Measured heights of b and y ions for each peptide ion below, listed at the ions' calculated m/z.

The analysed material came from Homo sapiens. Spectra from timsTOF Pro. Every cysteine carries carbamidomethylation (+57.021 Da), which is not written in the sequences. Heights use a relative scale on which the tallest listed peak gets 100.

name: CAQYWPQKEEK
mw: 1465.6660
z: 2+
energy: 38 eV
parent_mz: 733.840
ions:
  360.134: 90  # b3
  523.197: 77  # b4
  533.293: 71  # y4
  661.352: 55  # y5
  709.276: 100  # b5
  758.404: 88  # y6
  944.484: 81  # y7
  1107.547: 80  # y8
  1235.605: 54  # y9
  1320.568: 66  # b10

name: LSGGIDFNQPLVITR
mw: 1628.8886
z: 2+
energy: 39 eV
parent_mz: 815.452
ions:
  276.167: 13  # y2
  315.166: 53  # b4
  389.251: 42  # y3
  428.250: 13  # b5
  488.319: 35  # y4
  543.277: 25  # b6
  601.403: 23  # y5
  690.346: 13  # b7
  698.456: 100  # y6
  804.389: 8  # b8
  826.515: 31  # y7
  932.447: 26  # b9
  940.557: 40  # y8
  1029.500: 8  # b10
  1087.626: 32  # y9
  1142.584: 15  # b11
  1202.653: 31  # y10
  1241.652: 2  # b12
  1315.737: 5  # y11
  1354.737: 10  # b13
  1372.758: 8  # y12
  1429.780: 6  # y13
  1516.812: 10  # y14

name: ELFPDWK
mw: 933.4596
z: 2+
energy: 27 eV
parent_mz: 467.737
ions:
  333.192: 41  # y2
  448.219: 49  # y3
  545.272: 100  # y4
  692.340: 58  # y5
  805.424: 16  # y6